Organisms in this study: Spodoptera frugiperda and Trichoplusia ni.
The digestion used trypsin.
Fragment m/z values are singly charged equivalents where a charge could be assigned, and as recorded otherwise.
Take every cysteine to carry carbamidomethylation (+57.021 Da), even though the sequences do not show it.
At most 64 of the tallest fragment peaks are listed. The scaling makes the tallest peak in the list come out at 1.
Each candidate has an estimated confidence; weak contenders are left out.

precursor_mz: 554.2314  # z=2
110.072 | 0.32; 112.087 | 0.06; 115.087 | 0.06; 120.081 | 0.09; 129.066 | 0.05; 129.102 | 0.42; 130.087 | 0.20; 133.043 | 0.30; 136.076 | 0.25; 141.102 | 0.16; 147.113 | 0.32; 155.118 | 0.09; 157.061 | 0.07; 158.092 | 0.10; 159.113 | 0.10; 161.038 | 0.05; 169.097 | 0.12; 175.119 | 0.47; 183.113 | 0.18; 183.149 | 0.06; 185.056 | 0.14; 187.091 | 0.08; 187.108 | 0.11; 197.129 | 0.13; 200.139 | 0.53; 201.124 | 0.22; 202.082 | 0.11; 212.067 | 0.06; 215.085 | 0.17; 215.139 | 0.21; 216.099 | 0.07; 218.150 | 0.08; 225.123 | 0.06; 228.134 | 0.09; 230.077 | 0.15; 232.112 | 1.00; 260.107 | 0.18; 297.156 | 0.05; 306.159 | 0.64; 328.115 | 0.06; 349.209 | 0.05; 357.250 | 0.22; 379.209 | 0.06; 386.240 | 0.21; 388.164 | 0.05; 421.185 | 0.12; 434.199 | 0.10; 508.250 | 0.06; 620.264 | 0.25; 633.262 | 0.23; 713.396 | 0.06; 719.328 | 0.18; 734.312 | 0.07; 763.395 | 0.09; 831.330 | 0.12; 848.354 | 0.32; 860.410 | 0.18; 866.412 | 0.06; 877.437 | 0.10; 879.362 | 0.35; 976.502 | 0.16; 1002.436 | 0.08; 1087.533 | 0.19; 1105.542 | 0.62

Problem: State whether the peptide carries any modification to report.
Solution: No modifications to list.

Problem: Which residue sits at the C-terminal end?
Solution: Arginine (R).

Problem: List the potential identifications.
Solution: CVNTPDDMR
Conf.: 0.99

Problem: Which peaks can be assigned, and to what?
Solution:
* 232.11 = a2
* 306.16 = y2
* 175.12 = y1
* 848.35 = y7
* 133.04 = a1
* 633.26 = y5
* 260.11 = b2
* 421.19 = y3
* 831.33 = y7-NH3
* 158.09 = y1-NH3
* 734.31 = y6
* 328.12 = PDD internal
* 112.09 = imm R-NH3

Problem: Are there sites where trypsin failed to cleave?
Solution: Zero missed sites.